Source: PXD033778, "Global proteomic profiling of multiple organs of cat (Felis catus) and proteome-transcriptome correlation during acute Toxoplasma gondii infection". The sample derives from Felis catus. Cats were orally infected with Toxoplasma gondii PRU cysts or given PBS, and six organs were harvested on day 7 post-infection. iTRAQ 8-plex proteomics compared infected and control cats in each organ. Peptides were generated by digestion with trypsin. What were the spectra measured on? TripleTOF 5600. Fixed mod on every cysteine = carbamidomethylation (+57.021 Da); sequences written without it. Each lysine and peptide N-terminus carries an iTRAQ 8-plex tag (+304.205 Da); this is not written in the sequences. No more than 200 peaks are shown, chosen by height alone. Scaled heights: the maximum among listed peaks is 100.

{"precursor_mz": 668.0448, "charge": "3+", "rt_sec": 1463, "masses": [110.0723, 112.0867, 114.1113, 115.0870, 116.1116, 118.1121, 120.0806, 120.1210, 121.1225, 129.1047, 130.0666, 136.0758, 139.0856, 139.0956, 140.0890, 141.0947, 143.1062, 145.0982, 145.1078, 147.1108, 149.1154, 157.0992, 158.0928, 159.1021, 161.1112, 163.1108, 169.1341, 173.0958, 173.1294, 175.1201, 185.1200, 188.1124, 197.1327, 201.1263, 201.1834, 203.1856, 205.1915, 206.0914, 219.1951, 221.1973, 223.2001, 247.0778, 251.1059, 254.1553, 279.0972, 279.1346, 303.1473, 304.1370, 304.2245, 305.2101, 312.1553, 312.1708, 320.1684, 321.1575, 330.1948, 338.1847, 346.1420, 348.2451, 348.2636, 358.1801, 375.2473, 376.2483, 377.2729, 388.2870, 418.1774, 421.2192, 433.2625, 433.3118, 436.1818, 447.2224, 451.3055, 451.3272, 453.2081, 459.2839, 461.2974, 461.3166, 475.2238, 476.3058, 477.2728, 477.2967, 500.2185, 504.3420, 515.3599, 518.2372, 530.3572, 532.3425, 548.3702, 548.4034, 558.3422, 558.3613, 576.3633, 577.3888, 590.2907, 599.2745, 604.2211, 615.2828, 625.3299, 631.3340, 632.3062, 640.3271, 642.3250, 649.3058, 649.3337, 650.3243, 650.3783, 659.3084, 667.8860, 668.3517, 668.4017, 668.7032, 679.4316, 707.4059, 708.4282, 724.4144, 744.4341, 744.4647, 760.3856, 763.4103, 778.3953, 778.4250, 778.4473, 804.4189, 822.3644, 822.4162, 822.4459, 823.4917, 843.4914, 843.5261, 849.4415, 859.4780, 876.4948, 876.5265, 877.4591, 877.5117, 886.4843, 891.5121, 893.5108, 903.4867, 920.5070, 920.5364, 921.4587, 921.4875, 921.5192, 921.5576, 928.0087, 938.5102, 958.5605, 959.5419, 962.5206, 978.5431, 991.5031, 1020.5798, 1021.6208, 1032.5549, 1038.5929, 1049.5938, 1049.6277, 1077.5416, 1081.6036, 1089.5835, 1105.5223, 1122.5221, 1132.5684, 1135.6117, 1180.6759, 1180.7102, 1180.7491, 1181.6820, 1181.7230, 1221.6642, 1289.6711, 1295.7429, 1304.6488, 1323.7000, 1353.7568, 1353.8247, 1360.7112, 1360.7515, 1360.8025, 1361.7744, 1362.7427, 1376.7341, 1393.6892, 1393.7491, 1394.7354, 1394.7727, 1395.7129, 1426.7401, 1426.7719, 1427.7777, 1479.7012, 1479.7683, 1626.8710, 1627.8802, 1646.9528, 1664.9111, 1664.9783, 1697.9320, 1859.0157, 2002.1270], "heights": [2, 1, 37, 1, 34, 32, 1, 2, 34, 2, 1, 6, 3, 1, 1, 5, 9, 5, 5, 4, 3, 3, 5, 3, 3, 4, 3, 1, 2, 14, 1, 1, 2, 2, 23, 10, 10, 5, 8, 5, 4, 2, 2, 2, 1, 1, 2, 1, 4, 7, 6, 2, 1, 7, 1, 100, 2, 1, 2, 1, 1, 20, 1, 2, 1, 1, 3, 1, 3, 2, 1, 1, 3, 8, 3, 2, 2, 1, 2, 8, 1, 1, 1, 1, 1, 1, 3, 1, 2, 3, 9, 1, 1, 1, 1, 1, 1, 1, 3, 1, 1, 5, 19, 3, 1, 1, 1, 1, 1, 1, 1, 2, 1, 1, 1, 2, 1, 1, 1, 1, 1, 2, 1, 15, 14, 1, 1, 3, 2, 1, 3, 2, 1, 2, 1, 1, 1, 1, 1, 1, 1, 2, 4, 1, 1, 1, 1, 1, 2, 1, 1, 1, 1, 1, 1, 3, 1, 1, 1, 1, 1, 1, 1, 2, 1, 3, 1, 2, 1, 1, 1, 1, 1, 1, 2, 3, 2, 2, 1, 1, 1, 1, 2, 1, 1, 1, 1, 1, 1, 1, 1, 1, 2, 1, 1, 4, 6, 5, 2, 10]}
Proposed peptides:
1. ATVMDVKPVDYR, probability 99%
Calculated monoisotopic mass: 2001.1179 Da | Precursor mass error: -2.6 ppm | Cleavages seen: 10 of 11 | Protein: Replication protein A subunit (RPA1, A0ABI8AJ31) | Location: 590-601 | Measured neutral mass: 2001.113 Da | Stretches of unproven order: P8-V9
Fragment ions:
- 175.1201: y1
- 338.1847: y2
- 453.2081: y3
- 649.3337: y5
- 1180.7102: y7
- 1295.7429: y8
- 1426.7719: y9
- 763.4103: y10++
- 1626.8710: y11
- 376.2483: b1
- 477.2967: b2
- 576.3633: b3
- 707.4059: b4
- 822.4459: b5
- 921.4875: b6
- 1353.8247: b7
- 1664.9783: b10
- 158.0928: y1-NH3
- 321.1575: y2-NH3
- 436.1818: y3-NH3
- 632.3062: y5-NH3
- 459.2839: b2-H2O
- 558.3613: b3-H2O
- 804.4189: b5-H2O
- 903.4867: b6-H2O
- 1646.9528: b10-H2O
- 548.3702: a3
- 893.5108: a6
- 2002.1270: parent
- 279.0972: internal DY
- 312.1553: internal PVD
- 346.1420: internal VMD
- 778.4473: internal MDVK
- 112.0867: immonium R-NH3
- 136.0758: immonium Y
- 114.1113: reporter
- 116.1116: reporter
- 118.1121: reporter
- 120.1210: reporter
- 121.1225: reporter
- 1181.7230: y7 M+1
- 1427.7777: y9 M+1
- 1627.8802: y11 M+1